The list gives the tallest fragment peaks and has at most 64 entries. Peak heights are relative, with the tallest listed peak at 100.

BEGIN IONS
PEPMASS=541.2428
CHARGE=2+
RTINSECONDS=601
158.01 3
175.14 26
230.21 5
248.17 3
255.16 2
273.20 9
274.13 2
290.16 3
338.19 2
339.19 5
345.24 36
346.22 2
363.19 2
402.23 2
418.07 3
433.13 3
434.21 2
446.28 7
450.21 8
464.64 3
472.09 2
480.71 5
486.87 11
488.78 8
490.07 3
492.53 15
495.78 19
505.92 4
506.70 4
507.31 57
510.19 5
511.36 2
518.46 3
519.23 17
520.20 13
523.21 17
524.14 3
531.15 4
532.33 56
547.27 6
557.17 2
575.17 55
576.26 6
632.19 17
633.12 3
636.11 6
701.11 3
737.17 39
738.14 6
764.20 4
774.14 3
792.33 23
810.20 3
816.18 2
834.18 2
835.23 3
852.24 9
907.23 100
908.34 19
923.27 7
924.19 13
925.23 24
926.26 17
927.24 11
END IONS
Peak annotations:
907.23  b6
507.31  y4
532.33  prec-18^2
575.17  b3
737.17  y6
345.24  b1
175.14  y1
792.33  b5
908.34  b6+i
632.19  b4
273.20  y2-17
450.21  y3
446.28  b2
738.14  y6+i
547.27  a3
576.26  b3+i
636.11  y5
158.01  y1-17
290.16  y2
633.12  b4+i
433.13  y3-17
557.17  b3-18
Likeliest peptide: [+229.1629]-DTEGC[+57.0215]DR
Estimated probability: 99%
Competing matches: none close
PTMs: a TMT 6/10/11-plex tag on the N-terminus and carbamidomethylation on C5
Intensity explained: 65%
Cleavages seen: 6 of 6
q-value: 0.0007
Protein: Neurocan core protein (Ncan, P55066)
Protein positions: 1036-1042
Protein's organism: Mus musculus
Neutral mass: 1080.471 Da
Order taken from the database: none

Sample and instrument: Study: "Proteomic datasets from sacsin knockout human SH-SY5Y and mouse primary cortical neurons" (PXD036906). Organism(s): Mus musculus. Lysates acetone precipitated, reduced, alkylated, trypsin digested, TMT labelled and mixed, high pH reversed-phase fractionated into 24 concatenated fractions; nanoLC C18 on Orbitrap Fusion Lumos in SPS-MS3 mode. The proteins underwent trypsin digestion. Fragmentation = CID. Expect fragment mass errors of up to 0.5 m/z.